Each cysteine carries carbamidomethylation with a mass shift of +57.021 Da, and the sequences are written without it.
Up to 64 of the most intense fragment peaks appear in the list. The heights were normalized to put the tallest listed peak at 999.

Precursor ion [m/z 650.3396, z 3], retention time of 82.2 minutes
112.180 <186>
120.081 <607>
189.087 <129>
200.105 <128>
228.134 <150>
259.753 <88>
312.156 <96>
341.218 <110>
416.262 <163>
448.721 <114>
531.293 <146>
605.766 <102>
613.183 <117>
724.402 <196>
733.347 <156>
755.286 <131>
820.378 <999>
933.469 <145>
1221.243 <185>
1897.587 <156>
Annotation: y4 at 416.262; y5 +D at 531.293; y7 +SD at 733.347; y8 +S at 820.378; y9 +L at 933.469; b3-H2O at 312.156; b7-NH3 at 724.402; a2 at 189.087; AQ internal at 200.105; LN internal at 228.134; LLN internal at 341.218; immonium F at 120.081
Possible peptides:
* DTLLNLAQFLSSDDLAGR [90%]
Modified residues: none; Error: +3.5 ppm; Matched intensity: 74%; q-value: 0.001; Neutral mass: 1947.997 Da; Residues the ladder does not order: D1-F9, S12-D13, L15-R18

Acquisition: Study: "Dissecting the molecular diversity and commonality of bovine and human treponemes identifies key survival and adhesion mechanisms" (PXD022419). Recorded for this sample: organism: Treponema pedis; material: cell pellet. enzyme=trypsin. Acquisition instrument: Q Exactive.